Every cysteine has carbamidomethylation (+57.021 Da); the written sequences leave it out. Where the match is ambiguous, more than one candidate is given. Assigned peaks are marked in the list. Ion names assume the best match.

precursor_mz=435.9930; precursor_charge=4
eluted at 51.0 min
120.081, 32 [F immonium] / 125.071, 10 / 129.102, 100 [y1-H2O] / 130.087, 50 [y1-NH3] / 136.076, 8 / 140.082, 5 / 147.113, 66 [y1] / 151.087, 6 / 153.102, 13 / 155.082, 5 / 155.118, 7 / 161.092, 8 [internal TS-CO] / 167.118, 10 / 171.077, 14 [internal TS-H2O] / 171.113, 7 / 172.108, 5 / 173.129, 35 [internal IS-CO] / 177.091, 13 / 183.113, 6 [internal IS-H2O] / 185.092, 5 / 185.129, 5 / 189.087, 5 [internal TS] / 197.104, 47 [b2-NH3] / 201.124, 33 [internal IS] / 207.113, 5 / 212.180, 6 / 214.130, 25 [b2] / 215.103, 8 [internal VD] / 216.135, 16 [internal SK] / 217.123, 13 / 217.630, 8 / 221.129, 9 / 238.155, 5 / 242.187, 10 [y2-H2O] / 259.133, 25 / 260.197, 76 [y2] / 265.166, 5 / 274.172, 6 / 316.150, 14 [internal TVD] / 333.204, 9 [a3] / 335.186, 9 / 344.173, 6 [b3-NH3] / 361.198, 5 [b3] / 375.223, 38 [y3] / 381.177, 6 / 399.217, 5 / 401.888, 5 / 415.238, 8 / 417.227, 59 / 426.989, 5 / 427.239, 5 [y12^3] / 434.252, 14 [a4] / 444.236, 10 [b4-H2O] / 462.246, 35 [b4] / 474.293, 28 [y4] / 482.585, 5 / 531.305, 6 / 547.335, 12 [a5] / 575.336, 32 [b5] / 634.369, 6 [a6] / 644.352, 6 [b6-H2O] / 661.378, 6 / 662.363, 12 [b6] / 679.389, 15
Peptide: GRFTISKTSSTTVDLK
Posterior probability: 99%
Chemical formula: C75H129N21O26
Monoisotopic mass: 1739.9418 Da
Mass error: +0.6 ppm
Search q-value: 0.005
Order taken from the database: G1-R2, K7-T12

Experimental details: Recorded for this sample: material: purified SUMO-remnant antibody; dose: 1 µg antibody; extract: LysC digest. These are HCD spectra.